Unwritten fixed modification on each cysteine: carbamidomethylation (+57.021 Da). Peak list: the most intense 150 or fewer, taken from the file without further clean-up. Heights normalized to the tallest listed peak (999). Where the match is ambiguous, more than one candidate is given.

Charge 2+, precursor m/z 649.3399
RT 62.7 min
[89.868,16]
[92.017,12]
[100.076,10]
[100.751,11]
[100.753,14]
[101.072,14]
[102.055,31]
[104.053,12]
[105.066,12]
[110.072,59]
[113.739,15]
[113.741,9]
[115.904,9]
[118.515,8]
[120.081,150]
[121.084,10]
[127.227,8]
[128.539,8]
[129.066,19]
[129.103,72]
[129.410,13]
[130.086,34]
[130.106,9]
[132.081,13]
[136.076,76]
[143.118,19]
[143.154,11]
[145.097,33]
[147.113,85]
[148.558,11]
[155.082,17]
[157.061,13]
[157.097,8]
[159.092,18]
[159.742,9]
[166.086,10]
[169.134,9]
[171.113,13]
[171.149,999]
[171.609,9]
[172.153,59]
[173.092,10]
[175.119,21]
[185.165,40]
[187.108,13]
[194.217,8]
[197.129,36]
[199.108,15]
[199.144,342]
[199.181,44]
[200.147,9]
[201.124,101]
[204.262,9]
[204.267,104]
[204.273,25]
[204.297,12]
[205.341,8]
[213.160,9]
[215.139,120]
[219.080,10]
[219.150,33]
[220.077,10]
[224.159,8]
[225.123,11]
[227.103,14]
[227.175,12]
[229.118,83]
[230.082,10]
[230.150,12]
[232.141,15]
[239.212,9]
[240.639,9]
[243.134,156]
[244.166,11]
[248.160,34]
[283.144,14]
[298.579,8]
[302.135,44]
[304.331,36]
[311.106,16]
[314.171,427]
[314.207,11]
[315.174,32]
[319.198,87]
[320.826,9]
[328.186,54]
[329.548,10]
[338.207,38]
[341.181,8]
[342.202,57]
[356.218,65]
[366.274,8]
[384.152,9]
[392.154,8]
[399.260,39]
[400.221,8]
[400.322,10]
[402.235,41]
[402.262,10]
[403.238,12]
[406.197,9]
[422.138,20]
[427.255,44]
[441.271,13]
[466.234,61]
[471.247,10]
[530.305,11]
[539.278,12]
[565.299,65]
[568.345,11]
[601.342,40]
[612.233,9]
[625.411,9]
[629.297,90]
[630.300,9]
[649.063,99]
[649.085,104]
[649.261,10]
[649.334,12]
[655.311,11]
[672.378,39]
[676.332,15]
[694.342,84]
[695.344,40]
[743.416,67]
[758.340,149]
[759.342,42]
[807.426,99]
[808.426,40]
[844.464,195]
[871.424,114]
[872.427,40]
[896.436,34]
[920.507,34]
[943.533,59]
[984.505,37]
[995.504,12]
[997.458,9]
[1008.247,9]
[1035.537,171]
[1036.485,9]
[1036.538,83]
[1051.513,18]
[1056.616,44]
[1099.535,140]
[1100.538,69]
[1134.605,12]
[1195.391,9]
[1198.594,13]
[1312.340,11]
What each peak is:
147.11 → y1
248.16 → y2
319.20 → y3
466.23 → y4
629.30 → y5
758.34 → y6
871.42 → y7
984.51 → y8
1099.54 → y9
1198.59 → y10
199.14 → b2
314.17 → b3
427.26 → b4
129.10 → y1-H2O
130.09 → y1-NH3
230.15 → y2-H2O
402.24 → y4-CH4SO
565.30 → y5-CH4SO
694.34 → y6-CH4SO
807.43 → y7-CH4SO
920.51 → y8-CH4SO
1035.54 → y9-CH4SO
1134.61 → y10-CH4SO
171.15 → a2
399.26 → a4
145.10 → int AT-CO
155.08 → int AT-H2O
173.09 → int AT
199.18 → int LI-CO
201.12 → int DL-CO
219.08 → int M(ox)A
227.18 → int LI
229.12 → int DL
311.11 → int YM(ox)
328.19 → int VDL
342.20 → int DLI
406.20 → int IEY
441.27 → int VDLI
471.25 → int DLIE
102.06 → immonium E
104.05 → immonium M
136.08 → immonium Y
130.11 → y1-H2O iso1
172.15 → a2 iso1
200.15 → b2 iso1
315.17 → b3 iso1
403.24 → y4-CH4SO iso1
630.30 → y5 iso1
695.34 → y6-CH4SO iso1
759.34 → y6 iso1
808.43 → y7-CH4SO iso1
872.43 → y7 iso1
1036.54 → y9-CH4SO iso1
1100.54 → y9 iso1
Assignment: VVDLIEYM(ox)ATK - 99%
Theoretical neutral mass: 1296.6635 Da
Error: +1.3 ppm
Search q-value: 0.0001
Observed mass: 1296.665 Da
Order not fixed by the main ion series: none
Probably co-isolated: EILVTAAAQGIGR, charge 2, m/z 649.88; its peaks: y1 175.12, y2 232.14, b2 243.13, b3 356.22, y5 530.31, y6 601.34, y7 672.38, y8 743.42, y9 844.46, y10 943.53, y11 1056.62

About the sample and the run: Proteins were proteolysed with trypsin. The measurements were made on Q Exactive.